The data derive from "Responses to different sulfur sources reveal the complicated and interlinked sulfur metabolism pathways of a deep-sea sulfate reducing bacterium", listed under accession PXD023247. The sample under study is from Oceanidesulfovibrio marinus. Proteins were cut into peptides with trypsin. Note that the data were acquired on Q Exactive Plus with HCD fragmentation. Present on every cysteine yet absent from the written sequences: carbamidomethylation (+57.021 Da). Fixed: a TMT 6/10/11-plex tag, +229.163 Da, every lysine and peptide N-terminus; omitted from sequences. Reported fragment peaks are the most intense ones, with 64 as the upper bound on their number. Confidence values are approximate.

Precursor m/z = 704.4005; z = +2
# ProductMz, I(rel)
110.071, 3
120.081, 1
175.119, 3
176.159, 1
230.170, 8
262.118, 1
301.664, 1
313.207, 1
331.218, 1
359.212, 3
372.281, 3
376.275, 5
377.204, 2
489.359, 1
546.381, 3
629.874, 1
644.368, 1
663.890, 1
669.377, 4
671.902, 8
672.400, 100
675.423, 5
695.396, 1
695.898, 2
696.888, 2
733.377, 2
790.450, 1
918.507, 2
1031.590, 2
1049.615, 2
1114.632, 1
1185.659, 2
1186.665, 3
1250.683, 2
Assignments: 376.275 (y1) | 489.359 (y2) | 546.381 (y3) | 675.423 (y4) | 790.450 (y5) | 918.507 (y6) | 1031.590 (y7) | 377.204 (b1) | 733.377 (b4) | 669.377 (b4-CH4SO) | 672.400 (p-CH4SO 2+) | 695.396 (p-H2O 2+) | 230.170 (intact tag) | 695.898 (p-H2O 2+ 13C)
Top candidate: M[Oxidation]IQDEGLK (very likely)
Elemental formula: C55[13C]8H108N12[15N]2O19S
Calculated monoisotopic mass: 1406.7845 Da
Precursor mass error: +1.4 ppm
Share of listed intensity explained: 77%
Cleavages seen: 7 of 7
From protein: Nucleoside diphosphate kinase (ndk, A0A6P1ZEC6)
Location: 25-32
Organism: Oceanidesulfovibrio marinus
Measured neutral mass: 1406.786 Da
Residues the ladder does not order: none